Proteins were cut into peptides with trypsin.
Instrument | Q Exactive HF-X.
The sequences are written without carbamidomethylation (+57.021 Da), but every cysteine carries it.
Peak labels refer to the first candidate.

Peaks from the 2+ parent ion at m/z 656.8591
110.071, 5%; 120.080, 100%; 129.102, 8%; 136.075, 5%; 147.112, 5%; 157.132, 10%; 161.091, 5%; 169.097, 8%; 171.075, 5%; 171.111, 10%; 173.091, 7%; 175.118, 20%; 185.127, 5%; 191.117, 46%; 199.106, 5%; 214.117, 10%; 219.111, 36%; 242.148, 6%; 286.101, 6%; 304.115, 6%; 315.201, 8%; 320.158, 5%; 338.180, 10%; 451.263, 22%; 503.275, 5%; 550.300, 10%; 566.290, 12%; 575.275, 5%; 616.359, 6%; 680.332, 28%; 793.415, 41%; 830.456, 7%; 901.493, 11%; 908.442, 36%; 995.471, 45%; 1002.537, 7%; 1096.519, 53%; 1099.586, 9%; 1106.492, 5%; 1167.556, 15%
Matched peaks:
- y1-H2O, 129.102
- y1, 147.112
- b2, 214.117
- y4, 503.275
- y10++, 550.300
- y5, 616.359
- y7, 830.456
- y8, 901.493
- b9-NH3, 908.442
- y9, 1002.537
- y10, 1099.586
Peptide: VNPTADVIDQLK (prob. 99%)
Modifications: none
Molecular formula: C57H97N15O20
Calculated monoisotopic mass: 1311.7034 Da
Measured neutral mass: 1311.704 Da
Peptide ends: one end was not made by the enzyme
Stretches of unproven order: V1-N2, D6-V7, D9-L11